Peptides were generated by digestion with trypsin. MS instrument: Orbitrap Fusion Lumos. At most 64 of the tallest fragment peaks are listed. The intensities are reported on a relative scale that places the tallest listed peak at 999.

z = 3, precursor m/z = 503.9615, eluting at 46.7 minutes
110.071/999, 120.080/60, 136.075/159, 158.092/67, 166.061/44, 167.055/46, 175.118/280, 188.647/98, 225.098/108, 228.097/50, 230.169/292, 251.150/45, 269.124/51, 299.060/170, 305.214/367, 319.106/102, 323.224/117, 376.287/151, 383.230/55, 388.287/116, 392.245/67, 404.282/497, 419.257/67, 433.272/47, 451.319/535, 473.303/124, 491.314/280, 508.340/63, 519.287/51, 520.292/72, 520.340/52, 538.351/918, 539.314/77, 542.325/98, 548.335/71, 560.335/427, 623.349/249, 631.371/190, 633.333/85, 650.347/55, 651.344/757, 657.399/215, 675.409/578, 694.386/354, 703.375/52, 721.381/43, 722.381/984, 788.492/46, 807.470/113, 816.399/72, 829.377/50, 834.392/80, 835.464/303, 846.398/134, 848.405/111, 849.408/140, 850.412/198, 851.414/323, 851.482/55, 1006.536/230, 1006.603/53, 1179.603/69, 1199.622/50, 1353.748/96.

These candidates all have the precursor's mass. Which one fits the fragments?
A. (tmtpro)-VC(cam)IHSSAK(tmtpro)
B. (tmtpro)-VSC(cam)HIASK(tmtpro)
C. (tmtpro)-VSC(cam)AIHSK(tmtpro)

Select C ((tmtpro)-VSC(cam)AIHSK(tmtpro)). Matched ions (b and y): 2 for A, 5 for B and 9 for C.

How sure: 99%
Marked peaks:
  110.07 imm(H)
  225.10 int HS
  251.15 int IH
  305.21 cleaved tag
  319.11 int SC(cam)A
  376.29 a1
  404.28 b1
  451.32 y1
  473.30 b2-H2O
  491.31 b2
  520.34 y2-H2O
  538.35 y2
  623.35 a3
  633.33 b3-H2O
  651.34 b3
  657.40 y3-H2O
  675.41 y3
  694.39 a4
  722.38 b4
  788.49 y4
  807.47 a5
  835.46 b5